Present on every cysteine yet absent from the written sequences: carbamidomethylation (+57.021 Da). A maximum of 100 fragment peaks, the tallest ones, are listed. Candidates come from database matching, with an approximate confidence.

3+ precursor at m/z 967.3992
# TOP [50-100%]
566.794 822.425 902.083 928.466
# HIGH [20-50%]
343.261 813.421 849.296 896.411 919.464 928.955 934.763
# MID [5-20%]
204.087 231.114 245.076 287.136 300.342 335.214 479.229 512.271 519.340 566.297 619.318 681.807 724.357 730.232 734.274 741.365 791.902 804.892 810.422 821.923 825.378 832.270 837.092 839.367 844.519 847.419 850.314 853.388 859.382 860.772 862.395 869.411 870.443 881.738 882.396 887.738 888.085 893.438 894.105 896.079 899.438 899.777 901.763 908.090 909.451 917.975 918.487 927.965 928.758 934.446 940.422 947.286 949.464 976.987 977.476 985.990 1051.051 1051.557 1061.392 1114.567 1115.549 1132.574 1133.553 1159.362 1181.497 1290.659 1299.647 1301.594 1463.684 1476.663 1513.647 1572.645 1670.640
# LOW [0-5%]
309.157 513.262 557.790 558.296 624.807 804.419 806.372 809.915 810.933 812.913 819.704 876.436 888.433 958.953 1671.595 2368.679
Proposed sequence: FT(ph)GS(ph)FDDDPDPHR(+6)DPYGEEVDR(+6)R(+6) (fairly high, 90%)
Formula: C98[13C]18H166N34O49P2 | Theoretical neutral mass: 2899.1622 Da | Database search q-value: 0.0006 | Protein: Protein transport protein Sec16A (SEC16A, O15027) | Observed mass: 2899.176 Da | Order not shown by the fragments: F1-D8, P9-D10, P11-D14, P15-D21
Marked peaks:
822.43  y13++
566.79  y9++
928.47  y15++
813.42  y13-H2O++
919.46  y15-H2O++
343.26  y2
947.29  b8-H3PO4
512.27  internal-DPHR(+6)
1132.57  y9
1114.57  y9-H2O
1670.64  b14-H3PO4
1159.36  b10-H3PO4
1115.55  y9-NH3
231.11  b2-H3PO4
558.30  y9-H2O++ isotope
557.79  y9-H2O++

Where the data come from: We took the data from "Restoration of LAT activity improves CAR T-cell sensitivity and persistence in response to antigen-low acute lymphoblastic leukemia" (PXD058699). Sampled organism(s): Homo sapiens. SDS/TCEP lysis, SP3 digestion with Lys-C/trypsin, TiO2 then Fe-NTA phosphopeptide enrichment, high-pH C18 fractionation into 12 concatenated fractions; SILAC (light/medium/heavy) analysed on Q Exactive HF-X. Experimental condition: strain: Jurkat (CD22BBz CAR clone) co-incubated with NALM6; material: cells; time: 15 min co-incubation; extract: phosphopeptides (TiO2 and Fe-NTA enrichment); fraction: high pH fraction 11. Digestion was done with trypsin. How were the spectra acquired? On Q Exactive HF-X, using HCD.